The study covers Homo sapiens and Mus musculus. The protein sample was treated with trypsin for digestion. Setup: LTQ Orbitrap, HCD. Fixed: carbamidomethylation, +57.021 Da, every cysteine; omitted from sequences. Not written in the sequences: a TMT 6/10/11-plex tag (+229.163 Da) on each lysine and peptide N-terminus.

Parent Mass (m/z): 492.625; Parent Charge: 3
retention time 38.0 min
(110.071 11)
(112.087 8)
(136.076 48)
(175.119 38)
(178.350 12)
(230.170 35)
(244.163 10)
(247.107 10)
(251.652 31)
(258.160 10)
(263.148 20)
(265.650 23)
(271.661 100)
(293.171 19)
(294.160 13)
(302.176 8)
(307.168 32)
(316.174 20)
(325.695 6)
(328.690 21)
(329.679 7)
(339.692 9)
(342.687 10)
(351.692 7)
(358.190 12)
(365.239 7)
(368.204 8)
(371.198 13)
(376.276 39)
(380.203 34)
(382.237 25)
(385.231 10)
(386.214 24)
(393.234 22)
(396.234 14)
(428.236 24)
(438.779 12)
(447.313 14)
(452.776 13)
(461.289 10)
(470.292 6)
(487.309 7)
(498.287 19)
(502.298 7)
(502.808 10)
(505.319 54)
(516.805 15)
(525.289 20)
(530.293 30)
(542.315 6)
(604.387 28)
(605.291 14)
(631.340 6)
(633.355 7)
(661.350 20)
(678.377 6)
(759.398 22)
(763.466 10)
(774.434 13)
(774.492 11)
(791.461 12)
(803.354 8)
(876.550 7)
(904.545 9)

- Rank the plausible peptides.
  #1 YHTAGLVEK | 99%

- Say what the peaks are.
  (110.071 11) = imm. H
(112.087 8) = n/a
(136.076 48) = imm. Y
(175.119 38) = n/a
(178.350 12) = n/a
(230.170 35) = tag ion
(244.163 10) = n/a
(247.107 10) = n/a
(251.652 31) = n/a
(258.160 10) = n/a
(263.148 20) = n/a
(265.650 23) = b2++
(271.661 100) = n/a
(293.171 19) = n/a
(294.160 13) = n/a
(302.176 8) = n/a
(307.168 32) = b3-H2O++
(316.174 20) = b3++
(325.695 6) = n/a
(328.690 21) = n/a
(329.679 7) = n/a
(339.692 9) = n/a
(342.687 10) = b4-H2O++
(351.692 7) = b4++
(358.190 12) = n/a
(365.239 7) = a1
(368.204 8) = n/a
(371.198 13) = b5-H2O++
(376.276 39) = y1
(380.203 34) = b5++
(382.237 25) = n/a
(385.231 10) = n/a
(386.214 24) = n/a
(393.234 22) = b1
(396.234 14) = n/a
(428.236 24) = n/a
(438.779 12) = n/a
(447.313 14) = n/a
(452.776 13) = n/a
(461.289 10) = n/a
(470.292 6) = n/a
(487.309 7) = y2-H2O
(498.287 19) = n/a
(502.298 7) = a2
(502.808 10) = n/a
(505.319 54) = y2
(516.805 15) = n/a
(525.289 20) = n/a
(530.293 30) = b2
(542.315 6) = n/a
(604.387 28) = y3
(605.291 14) = n/a
(631.340 6) = b3
(633.355 7) = n/a
(661.350 20) = n/a
(678.377 6) = n/a
(759.398 22) = b5
(763.466 10) = n/a
(774.434 13) = n/a
(774.492 11) = y5
(791.461 12) = n/a
(803.354 8) = n/a
(876.550 7) = n/a
(904.545 9) = n/a